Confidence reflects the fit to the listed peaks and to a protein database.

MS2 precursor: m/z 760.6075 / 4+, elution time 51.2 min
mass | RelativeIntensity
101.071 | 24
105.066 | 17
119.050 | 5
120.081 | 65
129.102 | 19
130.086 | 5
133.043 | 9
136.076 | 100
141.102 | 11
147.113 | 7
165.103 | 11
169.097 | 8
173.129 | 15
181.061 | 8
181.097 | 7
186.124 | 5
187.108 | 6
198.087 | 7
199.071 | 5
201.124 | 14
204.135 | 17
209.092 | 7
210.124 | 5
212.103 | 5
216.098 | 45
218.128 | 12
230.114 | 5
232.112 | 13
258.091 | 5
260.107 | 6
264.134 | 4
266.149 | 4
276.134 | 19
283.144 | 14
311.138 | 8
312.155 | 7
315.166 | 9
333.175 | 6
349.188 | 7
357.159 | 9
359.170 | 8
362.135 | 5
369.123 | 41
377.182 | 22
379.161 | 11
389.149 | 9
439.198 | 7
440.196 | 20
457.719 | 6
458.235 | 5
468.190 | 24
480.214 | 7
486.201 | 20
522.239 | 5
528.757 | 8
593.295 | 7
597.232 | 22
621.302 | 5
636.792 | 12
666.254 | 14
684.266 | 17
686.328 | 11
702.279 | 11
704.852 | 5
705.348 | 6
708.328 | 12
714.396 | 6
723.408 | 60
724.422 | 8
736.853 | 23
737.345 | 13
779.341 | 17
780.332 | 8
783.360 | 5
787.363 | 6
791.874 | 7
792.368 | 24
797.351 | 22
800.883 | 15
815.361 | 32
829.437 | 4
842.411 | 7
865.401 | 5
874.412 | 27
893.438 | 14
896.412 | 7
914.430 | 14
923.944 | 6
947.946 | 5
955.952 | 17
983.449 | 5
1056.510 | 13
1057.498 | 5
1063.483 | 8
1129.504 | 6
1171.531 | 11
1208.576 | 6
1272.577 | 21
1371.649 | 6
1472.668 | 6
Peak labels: {"y1": 147.113, "y2": 333.175, "y3": 480.214, "y4": 593.295, "y5": 708.328, "y7": 893.438, "y8": 1056.510, "y8++": 528.757, "y9": 1171.531, "y10": 1272.577, "y10++": 636.792, "y11": 1371.649, "y11++": 686.328, "y12++": 736.853, "y13++": 800.883, "y14++": 874.412, "y15++": 955.952, "y17++": 1063.483, "b4": 486.201, "b6": 702.279, "b7": 815.361, "b8": 914.430, "b10": 1129.504, "y1-H2O": 129.102, "y1-NH3": 130.086, "y2-H2O": 315.166, "y7-CH4SO": 829.437, "y10-CH4SO": 1208.576, "y12-CH4SO++": 704.852, "y13-H2O++": 791.874, "y13-NH3++": 792.368, "y14-CH4SO++": 842.411, "y14-H2O++": 865.401, "y15-CH4SO++": 923.944, "b2-H2O": 209.092, "b3-H2O": 369.123, "b4-H2O": 468.190, "b5-H2O": 597.232, "b6-H2O": 684.266, "b7-H2O": 797.351, "b8-H2O": 896.412, "b9-H2O": 983.449, "a7": 787.363, "internal VS-H2O": 169.097, "internal SL-CO": 173.129, "internal GK": 186.124, "internal VS": 187.108, "internal SQ-H2O": 198.087, "internal SL": 201.124, "internal QT-H2O": 212.103, "internal SQ": 216.098, "internal QT": 230.114, "internal C(+57.02)V-CO": 232.112, "internal PC(+57.02)": 258.091, "internal C(+57.02)V": 260.107, "internal FQ": 276.134, "internal YF-CO": 283.144, "internal YF": 311.138, "internal YGK": 349.188, "internal PC(+57.02)V": 357.159, "internal FQT-H2O": 359.170, "internal FQT": 377.182, "internal SQY": 379.161, "internal C(+57.02)VE": 389.149, "internal QYF": 439.198, "imm. Q": 101.071, "imm. F": 120.081, "imm. C(cam)": 133.043, "imm. Y": 136.076, "y12-CH4SO++ M+1": 705.348}
First choice: EPC(+57.02)VESLVSQYFQTVTDYGKDLM(+15.99)E(+57.02)K (0.65); or EPC(+57.02)VESLVSQYFQTVTDYGKDLM(+15.99)EK(+57.02) (0.10); or none of these (0.25)
The site of the modification is ambiguous.

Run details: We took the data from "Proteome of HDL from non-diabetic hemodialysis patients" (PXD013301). Biological source: Homo sapiens. The peptides result from digestion with trypsin. The mass spectrometer was Q Exactive.